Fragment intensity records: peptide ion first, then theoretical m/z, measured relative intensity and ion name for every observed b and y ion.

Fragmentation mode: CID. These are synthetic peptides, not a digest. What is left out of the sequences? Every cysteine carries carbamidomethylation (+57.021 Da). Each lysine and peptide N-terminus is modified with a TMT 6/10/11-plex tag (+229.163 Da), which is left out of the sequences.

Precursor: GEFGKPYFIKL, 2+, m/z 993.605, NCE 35
- 928.0579 (100) "b10^2"
- 1009.6284 (72) "y6"
- 977.5820 (68) "b5"
- 749.5123 (27) "y4"
- 785.9917 (27) "y9^2"
- 489.3598 (19) "y2"
- 1497.8506 (16) "b9"
- 1384.7666 (12) "b8"
- 602.4438 (10) "y3"
- 1570.9762 (10) "y9"
- 850.5130 (9) "y10^2"
- 1423.9077 (9) "y8"
- 416.2343 (8) "b2"
- 683.9468 (8) "y7^2"
- 563.3027 (7) "b3"
- 692.8869 (7) "b8^2"
- 1237.6981 (7) "b7"
- 620.3242 (5) "b4"
- 712.4575 (5) "y8^2"
- 912.5756 (4) "y5"
- 619.3527 (3) "b7^2"
- 1366.8862 (3) "y7"
- 1700.0187 (2) "y10"
- 1074.6348 (1) "b6"

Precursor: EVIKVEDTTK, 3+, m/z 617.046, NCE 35
- 636.3842 (100) "b7^2"
- 578.3711 (68) "y3"
- 745.9633 (19) "y9^2"
- 464.8152 (15) "b4^2"
- 514.3494 (15) "b5^2"
- 693.3980 (13) "y4"
- 359.2128 (10) "b1"
- 696.4291 (8) "y8^2"
- 376.2757 (7) "y1"
- 458.2812 (7) "b2"
- 639.8871 (7) "y7^2"
- 477.3234 (6) "y2"
- 571.3653 (6) "b3"
- 822.4406 (6) "y5"
- 921.5090 (6) "y6"
- 686.9080 (4) "b8^2"
- 737.4319 (2) "b9^2"

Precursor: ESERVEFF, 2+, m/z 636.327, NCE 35
- 480.2534 (100) "b6^2"
- 553.7876 (48) "b7^2"
- 366.1979 (28) "b4^2"
- 697.3668 (22) "y5"
- 575.2874 (21) "b3"
- 446.2448 (19) "b2"
- 826.4094 (18) "y6"
- 913.4414 (13) "y7"
- 313.1547 (10) "y2"
- 415.7321 (10) "b5^2"
- 359.2128 (8) "b1"
- 959.4995 (4) "b6"
- 457.2243 (2) "y7^2"
- 731.3885 (2) "b4"
- 1106.5680 (2) "b7"

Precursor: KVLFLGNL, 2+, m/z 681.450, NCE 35
- 615.9023 (100) "b7^2"
- 473.8281 (26) "b4^2"
- 530.3702 (25) "b5^2"
- 558.8809 (18) "b6^2"
- 799.5806 (7) "b3"
- 946.6490 (7) "b4"
- 587.4281 (5) "b1"
- 1116.7545 (3) "b6"
- 686.4965 (2) "b2"
- 1059.7330 (2) "b5"

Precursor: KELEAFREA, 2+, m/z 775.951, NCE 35
- 666.9056 (100) "b7^2"
- 593.3042 (97) "y5"
- 958.5974 (95) "b4"
- 731.4269 (68) "b8^2"
- 716.4707 (56) "b2"
- 835.4308 (44) "y7"
- 587.4281 (35) "b1"
- 588.8551 (32) "b6^2"
- 515.3209 (30) "b5^2"
- 722.3468 (30) "y6"
- 479.8023 (29) "b4^2"
- 964.4734 (27) "y8"
- 829.5547 (18) "b3"
- 1029.6345 (18) "b5"
- 522.2671 (16) "y4"
- 1176.7029 (14) "b6"
- 375.1987 (9) "y3"
- 1332.8040 (1) "b7"

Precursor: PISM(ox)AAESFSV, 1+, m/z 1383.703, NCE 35
- 945.4913 (100) "b7"
- 1032.5233 (66) "b8"
- 1266.6238 (62) "b10"
- 1179.5917 (51) "b9"
- 816.4487 (37) "b6"
- 745.4116 (25) "b5"
- 527.3391 (24) "b3"
- 440.3070 (18) "b2"
- 674.3745 (18) "b4"
- 944.4030 (3) "y9"
- 710.3356 (1) "y7"

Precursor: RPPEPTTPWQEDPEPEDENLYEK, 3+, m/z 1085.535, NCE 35
- 832.4175 (100) "b12^2"
- 1591.7689 (29) "y11"
- 1116.0264 (11) "b17^2"
- 1365.6736 (10) "y9"
- 1663.8278 (7) "b12"
- 668.3817 (6) "y3"
- 1024.5513 (6) "y6"
- 1058.5128 (6) "b16^2"
- 1435.1663 (6) "y22^2"
- 709.4194 (5) "b4"
- 1075.4918 (5) "y15^2"
- 505.3183 (4) "y2"
- 796.3881 (4) "y11^2"
- 945.4652 (4) "b14^2"
- 1273.5923 (4) "y19^2"
- 1548.8008 (4) "b11"
- 376.2757 (3) "y1"
- 710.3828 (3) "b10^2"
- 774.9041 (3) "b11^2"
- 781.4657 (3) "y4"
- 895.5087 (3) "y5"
- 1008.5676 (3) "b7"
- 1180.5476 (3) "b18^2"
- 646.3535 (2) "b9^2"
- 683.3404 (2) "y9^2"
- 1124.0182 (2) "y16^2"
- 1139.5781 (2) "y7"
- 1174.5420 (2) "y17^2"
- 1294.1111 (2) "b20^2"
- 1440.1641 (2) "b22^2"
- 386.2713 (1) "b1"
- 907.5199 (1) "b6"
- 982.4521 (1) "y14^2"
- 993.9916 (1) "b15^2"
- 1237.5691 (1) "b19^2"
- 1706.7959 (1) "y12"

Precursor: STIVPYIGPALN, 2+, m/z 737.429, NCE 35
- 1003.6025 (100) "b7"
- 630.4024 (92) "b4"
- 844.4564 (59) "y8"
- 890.5185 (44) "b6"
- 471.2562 (41) "y5"
- 584.3402 (29) "y6"
- 1060.6240 (19) "b8"
- 531.3340 (11) "b3"
- 414.2347 (5) "y4"
- 943.5247 (5) "y9"
- 727.4551 (4) "b5"
- 1228.7139 (4) "b10"

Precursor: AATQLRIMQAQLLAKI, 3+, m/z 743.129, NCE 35
- 714.4348 (100) "b5"
- 721.4110 (38) "b11^2"
- 777.9530 (32) "b12^2"
- 673.4810 (31) "y4"
- 834.4951 (25) "b13^2"
- 560.3969 (21) "y3"
- 786.5651 (18) "y5"
- 621.8632 (17) "b9^2"
- 870.5359 (17) "b6"
- 964.0898 (15) "y15^2"
- 657.3817 (11) "b10^2"
- 489.3598 (10) "y2"
- 601.3507 (10) "b4"
- 914.6236 (8) "y6"
- 878.0474 (7) "y13^2"
- 985.6607 (7) "y7"
- 435.7716 (6) "b6^2"
- 928.5713 (6) "y14^2"
- 492.3136 (4) "b7^2"
- 557.8339 (4) "b8^2"
- 622.8835 (4) "y9^2"
- 1113.7194 (4) "y8"
- 301.2073 (3) "b1"
- 372.2444 (3) "b2"
- 473.2921 (3) "b3"
- 679.4256 (3) "y10^2"
- 814.0181 (3) "y12^2"
- 1114.6604 (3) "b8"
- 1244.7598 (3) "y9"
- 757.4761 (1) "y11^2"
- 983.6199 (1) "b7"
- 1441.8147 (1) "b11"
- 1667.9828 (1) "b13"

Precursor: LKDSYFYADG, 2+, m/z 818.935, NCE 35
- 781.4188 (100) "b9^2"
- 688.3867 (45) "b7^2"
- 723.9053 (41) "b8^2"
- 606.8551 (29) "b6^2"
- 533.3209 (10) "b5^2"
- 1212.7029 (4) "b6"
- 700.5121 (3) "b2"
- 1065.6345 (3) "b5"
- 902.5712 (1) "b4"
- 1294.6154 (1) "y9"

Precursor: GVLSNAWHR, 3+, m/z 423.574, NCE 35
- 498.2572 (100) "y3"
- 499.3441 (86) "b3"
- 386.2601 (76) "b2"
- 312.1779 (62) "y2"
- 569.2943 (38) "y4"
- 700.4191 (36) "b5"
- 285.1508 (27) "y4^2"
- 586.3762 (25) "b4"
- 771.4562 (24) "b6"
- 547.8008 (22) "b8^2"
- 175.1190 (17) "y1"
- 385.6883 (16) "y6^2"
- 249.6322 (15) "y3^2"
- 683.3372 (15) "y5"
- 342.1722 (12) "y5^2"
- 770.3693 (5) "y6"
- 156.5926 (4) "y2^2"
- 442.2303 (4) "y7^2"
- 957.5355 (4) "b7"
- 287.1917 (1) "b1"
- 491.7645 (1) "y8^2"